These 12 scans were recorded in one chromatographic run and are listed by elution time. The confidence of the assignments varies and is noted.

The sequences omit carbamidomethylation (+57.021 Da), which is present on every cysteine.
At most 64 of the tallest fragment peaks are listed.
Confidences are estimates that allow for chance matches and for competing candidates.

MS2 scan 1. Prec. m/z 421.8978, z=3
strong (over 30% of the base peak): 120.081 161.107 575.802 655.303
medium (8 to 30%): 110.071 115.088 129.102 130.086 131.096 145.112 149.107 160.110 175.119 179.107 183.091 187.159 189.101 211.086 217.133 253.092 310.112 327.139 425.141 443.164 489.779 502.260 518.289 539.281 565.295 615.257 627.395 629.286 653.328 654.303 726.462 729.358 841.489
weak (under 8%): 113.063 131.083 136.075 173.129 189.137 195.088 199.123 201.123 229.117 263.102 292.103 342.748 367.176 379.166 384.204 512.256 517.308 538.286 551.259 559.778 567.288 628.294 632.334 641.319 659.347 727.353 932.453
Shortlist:
  LDGHDVGGRPLK (almost certain)
Fragment matches: 110.071 [imm. H], 129.102 [y1-H2O], 130.086 [y1-NH3], 201.123 [a2], 229.117 [b2], 384.204 [y11 3+], 489.779 [y9 2+], 518.289 [y10 2+], 567.288 [y11-NH3 2+], 575.802 [y11 2+], 627.395 [y6], 726.462 [y7], 841.489 [y8]

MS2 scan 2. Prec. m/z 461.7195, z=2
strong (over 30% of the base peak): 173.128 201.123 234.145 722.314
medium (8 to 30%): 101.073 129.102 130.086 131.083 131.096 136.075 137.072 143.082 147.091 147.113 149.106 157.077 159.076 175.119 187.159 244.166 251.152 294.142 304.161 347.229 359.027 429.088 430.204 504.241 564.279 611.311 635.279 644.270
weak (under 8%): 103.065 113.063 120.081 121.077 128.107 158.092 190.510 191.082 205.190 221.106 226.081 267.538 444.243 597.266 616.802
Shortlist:
  SISMAEER (highly likely)
Fragment matches: 158.092 [y1-NH3], 173.128 [a2], 175.119 [y1], 201.123 [b2], 304.161 [y2], 504.241 [y4], 635.279 [y5], 722.314 [y6]

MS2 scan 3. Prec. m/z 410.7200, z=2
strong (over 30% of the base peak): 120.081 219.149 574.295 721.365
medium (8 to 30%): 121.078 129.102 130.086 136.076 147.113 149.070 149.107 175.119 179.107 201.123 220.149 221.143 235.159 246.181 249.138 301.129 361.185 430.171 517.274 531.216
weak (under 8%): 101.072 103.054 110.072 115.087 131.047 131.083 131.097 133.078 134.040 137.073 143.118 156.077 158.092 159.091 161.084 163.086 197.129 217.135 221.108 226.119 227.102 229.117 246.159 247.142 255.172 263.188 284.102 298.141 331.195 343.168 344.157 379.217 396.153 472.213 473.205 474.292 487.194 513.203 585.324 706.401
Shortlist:
  VFGVENR (less likely)
Fragment matches: 120.081 [imm. F], 158.092 [y1-NH3], 175.119 [y1], 201.123 [internal-VE-CO], 219.149 [a2], 229.117 [internal-VE], 247.142 [b2], 361.185 [y6 2+], 517.274 [y4], 574.295 [y5], 721.365 [y6]

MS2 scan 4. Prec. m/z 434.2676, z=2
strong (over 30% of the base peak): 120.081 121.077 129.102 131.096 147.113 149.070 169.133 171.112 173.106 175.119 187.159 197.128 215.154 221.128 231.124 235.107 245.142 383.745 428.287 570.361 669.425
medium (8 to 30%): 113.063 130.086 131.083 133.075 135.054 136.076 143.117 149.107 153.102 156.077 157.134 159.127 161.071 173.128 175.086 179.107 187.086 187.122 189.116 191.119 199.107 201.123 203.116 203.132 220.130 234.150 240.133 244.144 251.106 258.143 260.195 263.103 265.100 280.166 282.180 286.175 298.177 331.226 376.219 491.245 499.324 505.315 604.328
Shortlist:
  TPVAAPALK (almost certain)
Fragment matches: 129.102 [y1-H2O], 130.086 [y1-NH3], 147.113 [y1], 171.112 [a2], 199.107 [b2], 240.133 [internal-AAP], 260.195 [y2], 280.166 [b3-H2O], 282.180 [internal-PAL], 298.177 [b3], 383.745 [y8 2+], 428.287 [y4], 499.324 [y5], 570.361 [y6], 669.425 [y7]

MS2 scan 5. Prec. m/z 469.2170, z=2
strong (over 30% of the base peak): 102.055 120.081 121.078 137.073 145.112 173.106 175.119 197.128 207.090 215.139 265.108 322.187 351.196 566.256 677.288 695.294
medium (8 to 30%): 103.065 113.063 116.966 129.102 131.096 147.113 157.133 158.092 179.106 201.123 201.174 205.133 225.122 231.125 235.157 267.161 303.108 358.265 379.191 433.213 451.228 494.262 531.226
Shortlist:
  ELEDEFR (highly likely)
Fragment matches: 102.055 [a1], 120.081 [imm. F], 158.092 [y1-NH3], 175.119 [y1], 215.139 [a2], 225.122 [b2-H2O], 322.187 [y2], 451.228 [y3], 566.256 [y4], 677.288 [y5-H2O], 695.294 [y5]

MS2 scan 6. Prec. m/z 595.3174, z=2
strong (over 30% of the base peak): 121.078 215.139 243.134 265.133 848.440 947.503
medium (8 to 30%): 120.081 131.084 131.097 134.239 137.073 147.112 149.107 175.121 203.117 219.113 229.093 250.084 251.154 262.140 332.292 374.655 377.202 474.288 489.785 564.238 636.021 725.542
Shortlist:
  LEVGSETVIDK (more likely than not)
Fragment matches: 147.112 [y1], 215.139 [a2], 243.134 [b2], 262.140 [y2], 474.288 [y4], 848.440 [y8], 947.503 [y9]

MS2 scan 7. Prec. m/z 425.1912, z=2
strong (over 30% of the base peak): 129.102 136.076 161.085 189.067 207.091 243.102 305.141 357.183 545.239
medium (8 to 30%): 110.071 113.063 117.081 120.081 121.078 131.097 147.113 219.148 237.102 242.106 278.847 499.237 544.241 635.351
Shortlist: no confident match

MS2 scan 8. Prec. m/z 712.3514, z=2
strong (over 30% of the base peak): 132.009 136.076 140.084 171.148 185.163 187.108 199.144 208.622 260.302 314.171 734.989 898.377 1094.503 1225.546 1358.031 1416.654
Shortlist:
  VVDVIYEEESNK (more likely than not)
Fragment matches: 136.076 [imm. Y], 171.148 [a2], 199.144 [b2], 314.171 [b3], 898.377 [y7], 1225.546 [y10]

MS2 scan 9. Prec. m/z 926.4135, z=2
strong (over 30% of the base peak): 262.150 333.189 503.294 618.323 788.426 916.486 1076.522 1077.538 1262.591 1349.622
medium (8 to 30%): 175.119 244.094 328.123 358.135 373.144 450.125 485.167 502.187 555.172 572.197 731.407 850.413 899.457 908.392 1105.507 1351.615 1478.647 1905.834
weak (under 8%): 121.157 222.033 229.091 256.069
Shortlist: no reliable match

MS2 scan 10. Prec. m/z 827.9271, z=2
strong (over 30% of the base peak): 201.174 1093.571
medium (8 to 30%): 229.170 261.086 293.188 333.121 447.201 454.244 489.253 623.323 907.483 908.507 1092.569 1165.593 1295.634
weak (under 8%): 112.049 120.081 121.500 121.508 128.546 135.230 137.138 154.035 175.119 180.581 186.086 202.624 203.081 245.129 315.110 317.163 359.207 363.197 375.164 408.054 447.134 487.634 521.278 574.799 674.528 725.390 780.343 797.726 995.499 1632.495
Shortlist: unassigned

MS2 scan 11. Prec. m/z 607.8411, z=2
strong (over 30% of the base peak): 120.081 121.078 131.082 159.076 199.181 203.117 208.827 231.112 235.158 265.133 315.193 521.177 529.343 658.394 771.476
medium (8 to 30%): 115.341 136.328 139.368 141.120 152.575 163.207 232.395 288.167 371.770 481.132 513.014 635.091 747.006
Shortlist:
  SAGDILEAGLLR (highly likely)
Fragment matches: 131.082 [a2], 159.076 [b2], 529.343 [y5], 658.394 [y6], 771.476 [y7]

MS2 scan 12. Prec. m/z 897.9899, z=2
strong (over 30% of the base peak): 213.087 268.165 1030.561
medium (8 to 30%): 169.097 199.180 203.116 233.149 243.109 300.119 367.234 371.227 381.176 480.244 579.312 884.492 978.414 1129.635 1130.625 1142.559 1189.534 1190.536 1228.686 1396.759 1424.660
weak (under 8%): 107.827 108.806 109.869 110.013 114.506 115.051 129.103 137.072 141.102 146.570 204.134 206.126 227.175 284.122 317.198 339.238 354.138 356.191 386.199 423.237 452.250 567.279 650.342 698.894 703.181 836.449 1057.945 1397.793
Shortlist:
  VSPDPAVVPPNVLEYAK (more likely than not)
Fragment matches: 129.103 [y1-H2O], 169.097 [b2-H2O], 268.165 [internal-PAV], 284.122 [internal-DPA], 300.119 [internal-SPD], 367.234 [internal-PAVV], 381.176 [b4-H2O], 480.244 [internal-PDPAV], 567.279 [b6], 579.312 [internal-PDPAVV], 698.894 [y13 2+], 836.449 [y7], 1030.561 [y9], 1129.635 [y10], 1228.686 [y11], 1396.759 [y13]

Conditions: Sample species: Physcomitrium patens. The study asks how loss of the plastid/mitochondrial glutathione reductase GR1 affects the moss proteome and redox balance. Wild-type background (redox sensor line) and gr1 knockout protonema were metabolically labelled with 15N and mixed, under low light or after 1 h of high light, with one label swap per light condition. The sample: material: protonema; treatment: low light; mixed genotypes: wild type background (plastid roGFP2 sensor line) and gr1 knockout. Proteins were cut into peptides with trypsin. The instrument in this experiment was Q Exactive; ions were fragmented by HCD.